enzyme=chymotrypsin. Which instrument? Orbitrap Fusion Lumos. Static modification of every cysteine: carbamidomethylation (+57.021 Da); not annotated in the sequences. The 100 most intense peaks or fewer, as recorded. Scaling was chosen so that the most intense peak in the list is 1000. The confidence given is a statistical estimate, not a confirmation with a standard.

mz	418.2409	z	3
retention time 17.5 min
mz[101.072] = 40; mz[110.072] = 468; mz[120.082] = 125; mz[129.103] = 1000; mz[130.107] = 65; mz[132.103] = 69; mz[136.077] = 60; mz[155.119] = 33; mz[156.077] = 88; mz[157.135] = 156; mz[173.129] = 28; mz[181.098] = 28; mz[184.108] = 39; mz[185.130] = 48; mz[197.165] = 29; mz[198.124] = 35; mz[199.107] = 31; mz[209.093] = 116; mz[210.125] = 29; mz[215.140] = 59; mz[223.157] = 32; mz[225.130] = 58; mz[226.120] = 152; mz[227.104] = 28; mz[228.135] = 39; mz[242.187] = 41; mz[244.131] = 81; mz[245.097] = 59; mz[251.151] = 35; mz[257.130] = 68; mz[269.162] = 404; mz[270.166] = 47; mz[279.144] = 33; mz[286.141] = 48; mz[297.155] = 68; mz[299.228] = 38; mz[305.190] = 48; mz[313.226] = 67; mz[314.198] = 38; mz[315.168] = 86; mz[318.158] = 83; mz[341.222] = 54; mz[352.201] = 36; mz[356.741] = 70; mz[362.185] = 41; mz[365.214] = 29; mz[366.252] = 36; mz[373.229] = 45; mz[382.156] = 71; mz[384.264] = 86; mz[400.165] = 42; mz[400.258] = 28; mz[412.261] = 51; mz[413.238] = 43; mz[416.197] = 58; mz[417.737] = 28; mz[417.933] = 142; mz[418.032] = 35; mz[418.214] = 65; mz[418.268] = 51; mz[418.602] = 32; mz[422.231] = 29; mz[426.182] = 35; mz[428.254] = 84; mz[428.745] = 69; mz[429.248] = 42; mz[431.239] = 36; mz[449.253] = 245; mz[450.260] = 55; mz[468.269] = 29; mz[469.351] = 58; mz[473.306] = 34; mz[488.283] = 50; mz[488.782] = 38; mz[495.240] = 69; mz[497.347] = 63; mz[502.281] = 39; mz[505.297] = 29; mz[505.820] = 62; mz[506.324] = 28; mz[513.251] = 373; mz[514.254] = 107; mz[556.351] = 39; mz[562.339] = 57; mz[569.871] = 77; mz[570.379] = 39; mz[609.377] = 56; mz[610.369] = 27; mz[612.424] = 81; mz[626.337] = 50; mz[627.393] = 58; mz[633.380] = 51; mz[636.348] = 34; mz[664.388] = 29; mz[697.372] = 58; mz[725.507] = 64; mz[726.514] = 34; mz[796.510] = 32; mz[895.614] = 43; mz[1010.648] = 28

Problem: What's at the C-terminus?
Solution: Leucine or isoleucine [L/I].

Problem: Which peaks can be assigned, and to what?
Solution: 132.103: y(1)+, 269.162: y(2)+, 416.197: y(3)+, 513.251: y(4)+, 257.130: y(4)++, 626.337: y(5)+, 697.372: y(6)+, 413.238: y(7)++, 505.297: y(9)++, 244.131: b(2)+, 315.168: b(3)+, 428.254: b(4)+, 556.351: b(5)+, 627.393: b(6)+, 314.198: b(6)++, 251.151: y(2)-H2O+, 352.201: y(3)-CH4SO+, 449.253: y(4)-CH4SO+, 495.240: y(4)-H2O+, 225.130: y(4)-CH4SO++, 562.339: y(5)-CH4SO+, 633.380: y(6)-CH4SO+, 473.306: y(9)-CH4SO++, 226.120: b(2)-H2O+, 227.104: b(2)-NH3+, 297.155: b(3)-H2O+, 609.377: b(6)-H2O+, 610.369: b(6)-NH3+, 305.190: b(6)-H2O++, 400.258: a(4)+, 313.226: int(KAL), 382.156: int(PM[Oxidation]H), 384.264: int(ALKA), 110.072: imm. H, 270.166: y(2)+ isotope, 450.260: y(4)-CH4SO+ isotope, 514.254: y(4)+ isotope

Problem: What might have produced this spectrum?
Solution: DKALKALPM[Oxidation]HI, 0.98

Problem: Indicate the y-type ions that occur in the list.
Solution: y1, y2, y3, y4, y5, y6, y7 and y9.

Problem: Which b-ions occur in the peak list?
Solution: b2, b3, b4, b5 and b6.

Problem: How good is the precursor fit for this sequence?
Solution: A theoretical m/z of 418.2409 puts the error at 0.0 ppm.

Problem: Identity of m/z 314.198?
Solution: Ion: b(6)++. m/z: 314.198. Corresponds to the first 6 residues (DKALKA), charge 2+.